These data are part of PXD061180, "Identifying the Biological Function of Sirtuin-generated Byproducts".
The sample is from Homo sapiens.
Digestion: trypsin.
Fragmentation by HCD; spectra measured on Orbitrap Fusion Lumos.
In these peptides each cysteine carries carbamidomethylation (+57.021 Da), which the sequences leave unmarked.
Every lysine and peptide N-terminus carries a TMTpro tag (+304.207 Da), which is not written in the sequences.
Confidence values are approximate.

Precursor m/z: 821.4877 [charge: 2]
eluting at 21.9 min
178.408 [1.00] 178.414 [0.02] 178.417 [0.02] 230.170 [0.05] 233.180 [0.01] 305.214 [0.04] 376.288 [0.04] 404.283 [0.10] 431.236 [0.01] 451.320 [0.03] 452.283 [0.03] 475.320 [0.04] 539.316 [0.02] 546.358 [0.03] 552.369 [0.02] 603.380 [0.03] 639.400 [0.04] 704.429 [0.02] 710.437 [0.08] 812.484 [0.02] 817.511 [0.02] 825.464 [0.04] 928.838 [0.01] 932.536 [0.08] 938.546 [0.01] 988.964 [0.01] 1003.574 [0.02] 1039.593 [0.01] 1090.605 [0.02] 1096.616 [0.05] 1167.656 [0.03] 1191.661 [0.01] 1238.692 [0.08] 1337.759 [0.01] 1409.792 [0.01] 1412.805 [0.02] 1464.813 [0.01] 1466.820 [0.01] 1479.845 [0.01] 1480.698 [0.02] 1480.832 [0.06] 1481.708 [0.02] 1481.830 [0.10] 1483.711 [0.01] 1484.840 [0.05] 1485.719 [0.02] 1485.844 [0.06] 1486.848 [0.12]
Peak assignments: 305.214 whole tag, 376.288 a1, 404.283 b1, 451.320 y1, 475.320 b2, 546.358 b3, 552.369 y2, 603.380 b4, 639.400 y3, 704.429 b5, 710.437 y4, 812.484 prec-H2O²⁺, 817.511 b6, 825.464 y5, 932.536 b7, 938.546 y6, 1003.574 b8, 1039.593 y7, 1090.605 b9, 1096.616 y8, 1167.656 y9, 1191.661 b10, 1238.692 y10
Peptide matches:
1) VAAGTLDASTK (prob. 99%)
Mods: only the fixed ones | Formula: C59[13C]14H126N14[15N]4O23 | Monoisotopic mass: 1640.9594 Da | Error: +0.9 ppm | Share of listed intensity explained: 34% | Backbone bonds with an ion: 10 of 10 | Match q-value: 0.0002 | Measured neutral mass: 1640.961 Da | Residues the ladder does not order: none